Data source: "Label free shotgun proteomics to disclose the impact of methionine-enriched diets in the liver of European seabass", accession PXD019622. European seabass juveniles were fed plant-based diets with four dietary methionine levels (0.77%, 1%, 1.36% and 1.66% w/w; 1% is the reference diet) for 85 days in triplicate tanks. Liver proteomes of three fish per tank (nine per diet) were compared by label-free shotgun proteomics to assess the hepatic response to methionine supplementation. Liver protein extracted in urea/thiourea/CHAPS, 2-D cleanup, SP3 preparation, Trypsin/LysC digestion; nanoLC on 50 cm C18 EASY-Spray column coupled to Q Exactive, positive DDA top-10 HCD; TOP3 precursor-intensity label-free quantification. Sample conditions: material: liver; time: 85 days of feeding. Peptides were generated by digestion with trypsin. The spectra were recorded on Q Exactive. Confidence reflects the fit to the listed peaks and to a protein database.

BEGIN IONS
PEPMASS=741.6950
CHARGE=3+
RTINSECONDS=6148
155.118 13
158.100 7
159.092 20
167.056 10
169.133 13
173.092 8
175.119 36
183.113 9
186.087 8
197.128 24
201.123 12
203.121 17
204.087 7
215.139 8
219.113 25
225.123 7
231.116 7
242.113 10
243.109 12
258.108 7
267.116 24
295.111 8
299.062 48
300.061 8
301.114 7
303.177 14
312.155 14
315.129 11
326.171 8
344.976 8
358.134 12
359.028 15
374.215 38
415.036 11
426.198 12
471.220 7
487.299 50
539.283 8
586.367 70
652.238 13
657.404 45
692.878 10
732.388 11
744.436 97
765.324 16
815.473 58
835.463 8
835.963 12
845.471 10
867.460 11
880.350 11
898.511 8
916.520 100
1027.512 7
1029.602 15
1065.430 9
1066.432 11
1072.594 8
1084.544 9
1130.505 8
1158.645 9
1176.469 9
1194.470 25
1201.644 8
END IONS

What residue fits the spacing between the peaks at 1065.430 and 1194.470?
The gap equals 129.040 and corresponds to glutamate (E), which has a residue mass of 129.043.

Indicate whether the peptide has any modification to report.
None to report.

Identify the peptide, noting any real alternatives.
YMDGGQIDGQEITASAVLAQR
Estimated confidence: 99%

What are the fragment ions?
| m/z | ion |
|---|---|
| 916.520 | y9 |
| 744.436 | y7 |
| 586.367 | y5 |
| 815.473 | y8 |
| 487.299 | y4 |
| 657.404 | y6 |
| 374.215 | y3 |
| 175.119 | y1 |
| 1194.470 | b11 |
| 267.116 | a2 |
| 197.128 | internal-IT-H2O |
| 765.324 | b7 |
| 1029.602 | y10 |
| 303.177 | y2 |
| 652.238 | b6 |
| 243.109 | internal-GGQ |
| 358.134 | internal-DGGQ |
| 315.129 | internal-GQE |
| 1066.432 | b10 13C |
| 880.350 | b8 |
| 1158.645 | y11 |
| 1065.430 | b10 |
| 1176.469 | b11-H2O |
| 295.111 | b2 |
| 186.087 | internal-GQ |
| 173.092 | internal-TA |
| 215.139 | internal-IT |
| 898.511 | y9-H2O |
| 258.108 | internal-QE |
| 301.114 | internal-DGQ |

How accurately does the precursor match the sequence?
The expected m/z is 741.6952, making the error -0.3 ppm.